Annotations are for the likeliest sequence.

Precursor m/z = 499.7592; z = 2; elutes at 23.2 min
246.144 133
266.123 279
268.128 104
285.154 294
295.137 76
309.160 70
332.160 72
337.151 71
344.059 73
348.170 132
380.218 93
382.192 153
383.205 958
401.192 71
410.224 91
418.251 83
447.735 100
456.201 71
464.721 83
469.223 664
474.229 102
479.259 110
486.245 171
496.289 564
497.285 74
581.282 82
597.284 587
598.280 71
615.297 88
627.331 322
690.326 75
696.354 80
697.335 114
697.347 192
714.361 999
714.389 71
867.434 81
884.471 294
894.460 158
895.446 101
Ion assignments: y(2) +QV 246.14, y(3) +H 383.21, y(4) +I 496.29, y(5) +M 627.33, y(6) +S 714.36, y(8) +GL 884.47, b(3) +NGL 285.15, y(4)-NH3 479.26, y(6)-H2O 696.35, y(6)-NH3 697.34, y(8)-NH3 867.43, b(3)-NH3 268.13, int(HQ) 266.12, int(MIH) 382.19, int(SMIH) 469.22
Peptide candidates:
  NGLSMIHQV 99%
Formula: C42H71N13O13S; Precursor mass error: +2.3 ppm; Cleavages seen: 6 of 8; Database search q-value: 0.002; Protein match: Lysosomal-trafficking regulator (Lyst, P97412); Organism: Mus musculus; Order not fixed by the main ion series: G2-L3, Q8-V9

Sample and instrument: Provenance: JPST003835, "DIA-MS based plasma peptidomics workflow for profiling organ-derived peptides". Derived from Mus musculus. Sample conditions: material: plasma; extract: endogenous peptide extract. The analysis was done without digesting the sample with a protease. The mass spectrometer was timsTOF HT.